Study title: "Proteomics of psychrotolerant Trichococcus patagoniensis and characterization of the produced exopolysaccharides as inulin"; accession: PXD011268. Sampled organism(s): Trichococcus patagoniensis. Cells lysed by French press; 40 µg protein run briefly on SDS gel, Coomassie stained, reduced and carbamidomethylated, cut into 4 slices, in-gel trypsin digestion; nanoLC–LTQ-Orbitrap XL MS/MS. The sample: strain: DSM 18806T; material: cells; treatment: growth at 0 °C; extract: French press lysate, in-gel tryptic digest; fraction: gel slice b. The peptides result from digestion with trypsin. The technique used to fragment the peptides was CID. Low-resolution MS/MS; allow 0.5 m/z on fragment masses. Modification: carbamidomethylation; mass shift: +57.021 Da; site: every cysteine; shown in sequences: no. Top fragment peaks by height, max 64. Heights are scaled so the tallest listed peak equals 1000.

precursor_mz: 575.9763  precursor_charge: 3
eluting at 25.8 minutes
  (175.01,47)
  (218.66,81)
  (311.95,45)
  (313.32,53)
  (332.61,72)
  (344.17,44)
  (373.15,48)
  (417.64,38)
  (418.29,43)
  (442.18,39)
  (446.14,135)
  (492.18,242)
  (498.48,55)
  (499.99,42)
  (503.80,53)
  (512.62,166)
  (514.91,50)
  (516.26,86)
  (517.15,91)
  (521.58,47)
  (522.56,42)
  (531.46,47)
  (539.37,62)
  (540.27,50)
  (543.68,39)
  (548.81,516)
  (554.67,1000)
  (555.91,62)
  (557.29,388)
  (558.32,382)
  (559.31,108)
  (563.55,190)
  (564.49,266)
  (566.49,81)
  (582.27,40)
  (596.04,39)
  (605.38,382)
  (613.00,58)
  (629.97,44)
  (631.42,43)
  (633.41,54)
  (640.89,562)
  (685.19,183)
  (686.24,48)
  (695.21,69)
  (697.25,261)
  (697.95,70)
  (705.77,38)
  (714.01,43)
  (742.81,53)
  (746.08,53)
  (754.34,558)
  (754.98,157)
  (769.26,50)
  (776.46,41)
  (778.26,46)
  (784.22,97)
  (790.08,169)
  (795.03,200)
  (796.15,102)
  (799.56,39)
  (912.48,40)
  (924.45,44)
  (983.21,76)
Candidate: M(ox)ANLAIIGSHSVNGVAR - near certain
Mods: oxidation on M1 | Theoretical neutral mass: 1724.8992 Da | Precursor error: +4.6 ppm | Share of listed intensity explained: 42% | Bonds covered: 10 of 16 | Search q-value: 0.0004 | From protein: Alpha-1,4 glucan phosphorylase (C8U37_105122, A0A2T5IN29) | Neutral mass: 1724.907 Da | Order not shown by the fragments: G8-H10, S11-V12, N13-A16
Annotated peaks: 640.89 -> y13^2, 754.34 -> y15^2, 548.81 -> y11^2, 605.38 -> y12^2, 697.25 -> y14^2, 492.18 -> y10^2, 685.19 -> y7-NH3, 790.08 -> y16^2, 512.62 -> b10^2, 446.14 -> b4, 517.15 -> b5, 516.26 -> y5, 686.24 -> y7-NH3 M+1, 175.01 -> y1, 776.46 -> b16^2